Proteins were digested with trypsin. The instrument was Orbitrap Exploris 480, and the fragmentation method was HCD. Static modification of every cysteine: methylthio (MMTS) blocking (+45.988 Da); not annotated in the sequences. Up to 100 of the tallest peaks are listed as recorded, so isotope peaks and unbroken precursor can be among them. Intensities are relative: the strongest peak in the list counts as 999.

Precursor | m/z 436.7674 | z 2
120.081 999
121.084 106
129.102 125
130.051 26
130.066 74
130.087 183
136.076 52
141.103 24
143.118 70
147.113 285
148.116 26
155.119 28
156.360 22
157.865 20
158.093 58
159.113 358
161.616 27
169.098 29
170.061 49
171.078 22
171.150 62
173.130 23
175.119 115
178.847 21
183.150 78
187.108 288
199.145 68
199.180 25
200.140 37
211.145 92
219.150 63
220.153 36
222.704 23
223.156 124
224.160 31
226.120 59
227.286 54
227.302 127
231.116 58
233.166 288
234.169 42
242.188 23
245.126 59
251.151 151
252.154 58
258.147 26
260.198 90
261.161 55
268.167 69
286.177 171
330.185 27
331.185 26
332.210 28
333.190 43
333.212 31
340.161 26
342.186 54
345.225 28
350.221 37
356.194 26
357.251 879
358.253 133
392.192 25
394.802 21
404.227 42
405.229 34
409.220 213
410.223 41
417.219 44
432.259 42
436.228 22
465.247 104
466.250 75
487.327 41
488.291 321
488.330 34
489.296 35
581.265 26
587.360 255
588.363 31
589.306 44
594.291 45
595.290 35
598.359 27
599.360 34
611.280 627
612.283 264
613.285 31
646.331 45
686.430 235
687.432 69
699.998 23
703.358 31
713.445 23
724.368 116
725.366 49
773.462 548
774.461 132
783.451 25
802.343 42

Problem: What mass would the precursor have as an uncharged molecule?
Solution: Computed: 871.520 Da. Method: (m/z − 1.00728) × 2.

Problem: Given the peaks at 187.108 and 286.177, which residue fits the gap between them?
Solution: The spacing comes out at 99.069. That corresponds to valine (V), residue mass 99.068.

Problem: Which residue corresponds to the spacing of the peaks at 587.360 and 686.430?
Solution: The residue matching the gap of 99.070 is valine (V), residue mass 99.068.

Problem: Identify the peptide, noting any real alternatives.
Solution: VSVVMPLK
How sure: 99%
Could also be: -

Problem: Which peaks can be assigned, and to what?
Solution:
  129.102 y1-H2O
  130.087 y1-NH3
  147.113 y1
  148.116 y1 iso1
  159.113 a2
  169.098 b2-H2O
  171.150 internal VV-CO
  183.150 internal PL-CO
  187.108 b2
  199.145 internal VV
  211.145 internal PL
  231.116 internal VM
  242.188 y2-H2O
  260.198 y2
  268.167 b3-H2O
  286.177 b3
  330.185 internal VVM
  342.186 internal MPL
  357.251 y3
  358.253 y3 iso1
  417.219 internal SVVM
  488.291 y4
  489.296 y4 iso1
  587.360 y5
  588.363 y5 iso1
  686.430 y6
  687.432 y6 iso1
  773.462 y7
  774.461 y7 iso1

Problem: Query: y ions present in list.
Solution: y1, y2, y3, y4, y5, y6 and y7.

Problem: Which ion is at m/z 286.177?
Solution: mz=286.177; ion=b3; description=the first 3 residues (VSV), charge 1+

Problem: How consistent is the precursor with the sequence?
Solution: Computed m/z 436.7673, giving +0.2 ppm error.

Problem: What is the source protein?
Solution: ceramide glucosyltransferase (AT9943_LOCUS7168, A0A7G2EAA4), residues 86 to 93; the same sequence is also encoded elsewhere (other genes: 2).